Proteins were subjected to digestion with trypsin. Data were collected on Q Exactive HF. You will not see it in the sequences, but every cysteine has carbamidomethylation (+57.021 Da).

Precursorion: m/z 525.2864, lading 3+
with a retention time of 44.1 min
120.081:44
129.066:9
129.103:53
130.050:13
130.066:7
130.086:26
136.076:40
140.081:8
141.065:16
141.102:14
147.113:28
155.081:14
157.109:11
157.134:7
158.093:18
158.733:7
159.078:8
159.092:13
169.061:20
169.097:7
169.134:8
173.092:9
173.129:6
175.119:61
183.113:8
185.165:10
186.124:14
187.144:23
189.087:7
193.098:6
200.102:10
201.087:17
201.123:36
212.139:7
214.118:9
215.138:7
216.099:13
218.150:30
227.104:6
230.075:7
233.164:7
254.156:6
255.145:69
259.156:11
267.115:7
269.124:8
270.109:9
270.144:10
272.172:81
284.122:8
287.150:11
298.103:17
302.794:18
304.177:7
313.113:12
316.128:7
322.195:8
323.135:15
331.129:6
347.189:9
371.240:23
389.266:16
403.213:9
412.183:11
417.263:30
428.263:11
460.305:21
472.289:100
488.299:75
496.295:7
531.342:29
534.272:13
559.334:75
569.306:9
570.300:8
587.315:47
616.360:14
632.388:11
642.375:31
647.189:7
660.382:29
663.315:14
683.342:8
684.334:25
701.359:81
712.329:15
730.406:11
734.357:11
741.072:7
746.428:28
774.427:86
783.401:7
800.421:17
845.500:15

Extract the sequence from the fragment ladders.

Precursor m/z 525.2864 at 3+ works out to 1572.837 Da neutral mass.

The y series is read from the C-terminus and starts from water plus a proton (19.018):
y1 175.119: +156.101 = R
y2 272.172: +97.053 = P
y3 371.240: +99.068 = V
y4 472.289: +101.049 = T
y5 587.315: +115.026 = D
y6 701.359: +114.044 = N
y7 800.421: +99.062 = V
MH+ - last y ion: 773.42 = an unresolved gap

From a start of one proton (1.007), the b ions read from the N-terminal end:
b2 304.177: +303.170 = a gap consistent with F + R
b3 417.263: +113.086 = L/I
b4 488.299: +71.036 = A
b5 559.334: +71.035 = A
b6 660.382: +101.048 = T
b7 774.427: +114.045 = N

Putting the steps together: [gap 303.170]LAATNVNDTVPR. This is not a full sequence. Any L could be I.

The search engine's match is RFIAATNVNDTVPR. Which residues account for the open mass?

The gap of 303.170 is RF, calculated 303.170.
The peptide's calculated mass is 1572.837 Da.

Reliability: high, 99%
Explained peaks: 175.12 is y_1+ +R, 272.17 is y_2+ +P, 371.24 is y_3+ +V, 186.12 is y_3++, 472.29 is y_4+ +T, 587.32 is y_5+ +D, 701.36 is y_6+ +N, 800.42 is y_7+ +V, 304.18 is b_2+ +RF, 417.26 is b_3+ +I, 488.30 is b_4+ +A, 559.33 is b_5+ +A, 660.38 is b_6+ +T, 774.43 is b_7+ +N, 157.11 is y_1-H2O+, 158.09 is y_1-NH3+, 255.15 is y_2-NH3+, 569.31 is y_5-H2O+, 683.34 is y_6-H2O+, 684.33 is y_6-NH3+, 783.40 is y_7-NH3+, 570.30 is y_11-H2O++, 287.15 is b_2-NH3+, 642.38 is b_6-H2O+, 389.27 is a_3+, 460.31 is a_4+, 531.34 is a_5+, 632.39 is a_6+, 746.43 is a_7+, 155.08 is int AT-H2O, 173.09 is int AT, 173.13 is int TV-CO, 183.11 is int TV-H2O, 201.12 is int TV, 214.12 is int NV, 216.10 is int TN, 230.08 is int ND, 120.08 is immonium F